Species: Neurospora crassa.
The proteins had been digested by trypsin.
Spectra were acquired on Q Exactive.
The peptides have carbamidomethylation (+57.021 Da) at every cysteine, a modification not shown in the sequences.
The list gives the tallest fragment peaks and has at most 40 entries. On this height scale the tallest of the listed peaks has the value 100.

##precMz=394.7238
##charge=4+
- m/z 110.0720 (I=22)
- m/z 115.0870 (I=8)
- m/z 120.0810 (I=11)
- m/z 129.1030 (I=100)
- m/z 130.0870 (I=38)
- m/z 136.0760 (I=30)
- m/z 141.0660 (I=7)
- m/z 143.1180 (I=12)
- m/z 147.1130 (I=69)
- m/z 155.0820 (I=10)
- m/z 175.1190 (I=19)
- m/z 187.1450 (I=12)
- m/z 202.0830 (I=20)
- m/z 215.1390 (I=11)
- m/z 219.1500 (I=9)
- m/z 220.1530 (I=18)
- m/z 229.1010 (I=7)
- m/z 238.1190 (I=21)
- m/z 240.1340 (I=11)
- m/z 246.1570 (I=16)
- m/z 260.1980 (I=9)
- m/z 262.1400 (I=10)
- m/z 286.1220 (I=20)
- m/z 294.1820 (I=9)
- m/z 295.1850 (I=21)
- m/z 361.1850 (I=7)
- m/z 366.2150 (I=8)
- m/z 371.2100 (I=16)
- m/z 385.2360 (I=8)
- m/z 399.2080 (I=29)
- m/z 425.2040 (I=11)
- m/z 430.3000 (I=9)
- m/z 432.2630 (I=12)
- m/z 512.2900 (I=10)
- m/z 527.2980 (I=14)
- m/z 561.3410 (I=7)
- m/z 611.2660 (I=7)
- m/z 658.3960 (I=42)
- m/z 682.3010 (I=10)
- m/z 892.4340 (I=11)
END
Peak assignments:
147.11	y_1
262.14	y_2
425.20	y_3
611.27	y_5
682.30	y_6
892.43	y_8
129.10	y_1-H2O
130.09	y_1-NH3
136.08	immonium Y
Best hit: LSNIKKPLAGEYDK
Confidence in the match: strong, 90%
Modifications: none
Molecular formula: C71H118N18O22
Precursor mass error: -0.5 ppm
Intensity explained: 40%
Bond coverage: 6 of 13
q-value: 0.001
Protein match: glucokinase (NCU00575, Q7SF75)
Position in protein: 485-498
Species: Neurospora crassa
Observed mass: 1574.866 Da
Residues the ladder does not order: L1-K6, P7-L8, G10-E11